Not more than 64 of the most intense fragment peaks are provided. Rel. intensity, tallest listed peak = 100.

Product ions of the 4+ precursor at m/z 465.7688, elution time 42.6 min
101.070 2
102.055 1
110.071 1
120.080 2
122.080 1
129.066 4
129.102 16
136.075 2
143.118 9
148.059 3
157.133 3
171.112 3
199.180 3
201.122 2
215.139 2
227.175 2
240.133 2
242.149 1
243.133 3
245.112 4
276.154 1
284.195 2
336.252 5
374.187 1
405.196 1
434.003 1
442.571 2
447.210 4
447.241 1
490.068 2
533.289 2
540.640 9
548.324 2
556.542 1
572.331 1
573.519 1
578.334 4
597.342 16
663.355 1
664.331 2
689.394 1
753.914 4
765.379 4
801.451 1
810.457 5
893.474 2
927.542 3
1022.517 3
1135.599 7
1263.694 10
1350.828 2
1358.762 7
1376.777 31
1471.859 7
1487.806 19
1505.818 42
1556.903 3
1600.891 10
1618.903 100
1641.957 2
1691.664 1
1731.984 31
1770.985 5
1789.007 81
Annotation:
101.070 a2
102.055 Imm-E
129.066 b2
143.118 internal-GL-CO
148.059 y1
171.112 internal-GL
199.180 internal-LL-CO
215.139 internal-LE-CO
227.175 internal-LL
242.149 b3
243.133 internal-LE
276.154 y2
284.195 internal-GLL
374.187 y6-H2O++
405.196 y3
447.241 y7++
533.289 y4
664.331 y5
765.379 y6
893.474 y7
1022.517 y8
1135.599 y9
1263.694 y10
1358.762 y11-H2O
1376.777 y11
1487.806 y12-H2O
1505.818 y12
1600.891 y13-H2O
1618.903 y13
1731.984 y14
1770.985 y15-H2O
1789.007 y15
Proposed peptide: AGLLELKIEKTMKEKE, probability 0.99
PTMs: none | Elemental formula: C82H146N20O26S | Share of listed intensity explained: 78% | Bond coverage: 15 of 15 | Taxon: Bos taurus | Order not fixed by the main ion series: none

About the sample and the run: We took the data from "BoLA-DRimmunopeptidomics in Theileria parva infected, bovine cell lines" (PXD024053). Organism(s): Bos taurus. Prep note: protease digestion skipped.